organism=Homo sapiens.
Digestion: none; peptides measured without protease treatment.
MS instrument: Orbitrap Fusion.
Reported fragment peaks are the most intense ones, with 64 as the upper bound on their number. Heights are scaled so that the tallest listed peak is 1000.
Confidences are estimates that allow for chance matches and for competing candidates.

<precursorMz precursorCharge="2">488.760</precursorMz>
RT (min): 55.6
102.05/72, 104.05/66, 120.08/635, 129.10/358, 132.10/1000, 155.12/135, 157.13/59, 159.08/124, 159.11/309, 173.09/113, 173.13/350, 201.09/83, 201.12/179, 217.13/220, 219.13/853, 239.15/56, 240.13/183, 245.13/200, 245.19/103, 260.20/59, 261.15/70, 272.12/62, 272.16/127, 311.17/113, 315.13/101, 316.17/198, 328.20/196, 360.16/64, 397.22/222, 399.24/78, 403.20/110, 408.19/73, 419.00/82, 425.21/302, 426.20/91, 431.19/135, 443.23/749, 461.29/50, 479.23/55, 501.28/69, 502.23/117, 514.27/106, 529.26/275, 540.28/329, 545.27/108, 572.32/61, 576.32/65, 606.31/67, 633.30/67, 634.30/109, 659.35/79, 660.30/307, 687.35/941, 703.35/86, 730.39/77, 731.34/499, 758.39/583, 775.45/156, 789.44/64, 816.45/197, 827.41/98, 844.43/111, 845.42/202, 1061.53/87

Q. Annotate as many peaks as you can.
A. 132.10 is y1 +L; 219.13 is y2 +S; 328.20 is b3 +KQA; 443.23 is b4 +D; 540.28 is b5 +P; 687.35 is b6 +F; 758.39 is b7 +A; 845.42 is b8 +S; 201.12 is y2-H2O; 272.16 is y3-H2O; 239.15 is b2-H2O; 240.13 is b2-NH3; 311.17 is b3-NH3; 425.21 is b4-H2O; 426.20 is b4-NH3; 827.41 is b8-H2O; 659.35 is a6; 730.39 is a7; 159.08 is AS internal; 217.13 is PF-CO internal; 245.13 is PF internal; 315.13 is QAD internal; 316.17 is PFA internal; 360.16 is DPF internal; 403.20 is PFAS internal; 431.19 is ADPF internal; 120.08 is immonium F

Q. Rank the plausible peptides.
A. KQADPFASL - 0.99

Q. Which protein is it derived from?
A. Hippocampus abundant transcript-like protein 1 (MFSD14B, Q5SR56), residues 237 to 245.

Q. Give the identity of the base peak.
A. m/z 132.10 represents y1, namely the last residue (L), charge 1+.

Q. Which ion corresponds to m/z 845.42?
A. m/z 845.42, ion b8, the first 8 residues (KQADPFAS), charge 1+.

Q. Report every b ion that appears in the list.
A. b3, b4, b5, b6, b7 and b8.